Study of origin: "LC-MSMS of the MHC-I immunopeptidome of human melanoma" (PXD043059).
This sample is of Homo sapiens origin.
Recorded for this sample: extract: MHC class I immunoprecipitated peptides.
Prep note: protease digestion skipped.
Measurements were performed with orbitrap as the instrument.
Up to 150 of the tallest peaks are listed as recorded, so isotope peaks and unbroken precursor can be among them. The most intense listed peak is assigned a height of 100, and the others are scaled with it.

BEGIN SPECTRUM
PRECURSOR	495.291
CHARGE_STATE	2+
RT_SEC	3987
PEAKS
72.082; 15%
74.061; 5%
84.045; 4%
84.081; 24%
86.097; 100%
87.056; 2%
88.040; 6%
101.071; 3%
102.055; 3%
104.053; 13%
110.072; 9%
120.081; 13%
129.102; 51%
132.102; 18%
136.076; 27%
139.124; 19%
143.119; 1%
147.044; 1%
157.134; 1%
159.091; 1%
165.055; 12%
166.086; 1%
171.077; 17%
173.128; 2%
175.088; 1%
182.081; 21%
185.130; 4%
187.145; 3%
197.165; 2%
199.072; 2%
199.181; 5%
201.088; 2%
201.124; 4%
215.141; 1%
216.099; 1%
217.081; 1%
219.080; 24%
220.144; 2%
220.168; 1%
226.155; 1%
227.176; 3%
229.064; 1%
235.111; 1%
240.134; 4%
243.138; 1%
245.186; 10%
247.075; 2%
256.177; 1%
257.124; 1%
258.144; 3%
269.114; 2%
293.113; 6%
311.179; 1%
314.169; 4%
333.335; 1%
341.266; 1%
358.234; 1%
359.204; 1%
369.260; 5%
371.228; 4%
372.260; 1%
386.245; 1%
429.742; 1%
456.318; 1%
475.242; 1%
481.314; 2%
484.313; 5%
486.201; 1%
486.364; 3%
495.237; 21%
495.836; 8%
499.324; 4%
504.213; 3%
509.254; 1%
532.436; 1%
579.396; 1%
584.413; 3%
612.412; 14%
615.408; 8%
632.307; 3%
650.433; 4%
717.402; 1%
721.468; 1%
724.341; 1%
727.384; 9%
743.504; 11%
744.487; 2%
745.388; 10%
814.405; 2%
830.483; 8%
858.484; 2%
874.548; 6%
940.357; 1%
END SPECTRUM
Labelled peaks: 84.05 E-H2O immonium, 84.08 K-NH3 immonium, 86.10 L/I immonium, 88.04 a1+, 102.06 E immonium, 104.05 M immonium, 132.10 y1+, 219.08 a2+, 227.18 y2-H2O+, 229.06 b2-H2O+, 245.19 y2+, 247.08 b2+, 371.23 EKL internal, 429.74 b7++, 484.31 EKLL internal, 486.20 b4-H2O+, 486.36 y4+, 499.32 KEKL internal, 504.21 b4+, 615.41 y5+, 632.31 b5+, 717.40 a6+, 727.38 b6-H2O+, 743.50 y6+, 745.39 b6+, 830.48 a7+, 858.48 b7+, 874.55 y7+
Possible peptides:
- DMKEKLLL (firm, 99%)
Mods: none
Elemental formula: C44H80N10O13S
Share of listed intensity explained: 47%
Bond coverage: 7 of 7
Organism: Homo sapiens
Measured neutral mass: 988.567 Da